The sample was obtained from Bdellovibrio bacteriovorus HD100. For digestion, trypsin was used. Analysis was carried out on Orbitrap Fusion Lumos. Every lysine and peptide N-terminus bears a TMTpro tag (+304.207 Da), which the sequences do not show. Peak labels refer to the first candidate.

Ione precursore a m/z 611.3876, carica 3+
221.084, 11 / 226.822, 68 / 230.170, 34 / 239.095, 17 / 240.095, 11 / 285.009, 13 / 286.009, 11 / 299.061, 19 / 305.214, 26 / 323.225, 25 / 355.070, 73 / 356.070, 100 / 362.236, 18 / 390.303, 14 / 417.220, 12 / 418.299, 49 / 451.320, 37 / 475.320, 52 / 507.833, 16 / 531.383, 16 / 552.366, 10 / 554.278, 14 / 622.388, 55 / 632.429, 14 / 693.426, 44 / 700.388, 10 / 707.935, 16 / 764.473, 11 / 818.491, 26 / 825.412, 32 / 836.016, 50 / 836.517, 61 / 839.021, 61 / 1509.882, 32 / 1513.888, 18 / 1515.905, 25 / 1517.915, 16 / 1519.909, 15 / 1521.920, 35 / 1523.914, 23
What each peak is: whole tag (305.21), a1 (390.30), b1 (418.30), y1 (451.32), y3++ (507.83), b2 (531.38), b3 (632.43), y7++ (707.94), b5 (818.49)
Sequence: LITADMKK
Reliability: 99%
Modified residues: only the fixed ones
Chemical formula: C64[13C]21H149N13[15N]6O21S
Calculated monoisotopic mass: 1831.1423 Da
Error: -0.7 ppm
Intensity explained: 18%
Bonds covered: 5 of 7
Protein: BMP family ABC transporter substrate-binding protein (B9G79_16100, A0A1Z3NBX7)
Taxon: Bdellovibrio bacteriovorus
Observed mass: 1831.141 Da